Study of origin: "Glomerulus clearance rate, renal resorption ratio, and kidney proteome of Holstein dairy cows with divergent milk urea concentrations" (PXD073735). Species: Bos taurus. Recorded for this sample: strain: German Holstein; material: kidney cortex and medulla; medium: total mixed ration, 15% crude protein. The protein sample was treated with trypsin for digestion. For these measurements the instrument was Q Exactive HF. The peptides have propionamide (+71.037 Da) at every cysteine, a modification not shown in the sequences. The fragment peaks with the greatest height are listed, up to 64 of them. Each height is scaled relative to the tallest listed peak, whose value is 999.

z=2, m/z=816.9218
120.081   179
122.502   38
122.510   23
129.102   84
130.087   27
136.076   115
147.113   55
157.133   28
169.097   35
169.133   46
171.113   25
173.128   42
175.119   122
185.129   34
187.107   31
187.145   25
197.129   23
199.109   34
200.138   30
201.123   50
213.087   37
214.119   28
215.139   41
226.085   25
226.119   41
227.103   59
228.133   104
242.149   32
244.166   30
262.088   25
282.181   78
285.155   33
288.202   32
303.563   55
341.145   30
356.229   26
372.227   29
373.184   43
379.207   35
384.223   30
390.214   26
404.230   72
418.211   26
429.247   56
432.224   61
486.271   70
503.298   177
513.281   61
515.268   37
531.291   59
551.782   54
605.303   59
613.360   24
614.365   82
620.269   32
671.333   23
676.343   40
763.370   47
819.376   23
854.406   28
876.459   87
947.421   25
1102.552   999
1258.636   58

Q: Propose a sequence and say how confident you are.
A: GGLFGVPELSAPEGFR (secure, 99%)

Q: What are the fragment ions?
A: F immonium (120.08), int AP (169.10), int VP-CO (169.13), int GL (171.11), int LS-CO (173.13), y1 (175.12), int VP (197.13), int PE-CO (199.11), a3 (200.14), int LS (201.12), int PE (227.10), b3 (228.13), y3 (379.21), a5 (404.23), b5 (432.22), a6 (503.30), b6-H2O (513.28), b6 (531.29), y10^2 (551.78), y5 (605.30), y6 (676.34), y7 (763.37), y8 (876.46), y10 (1102.55), y12 (1258.64)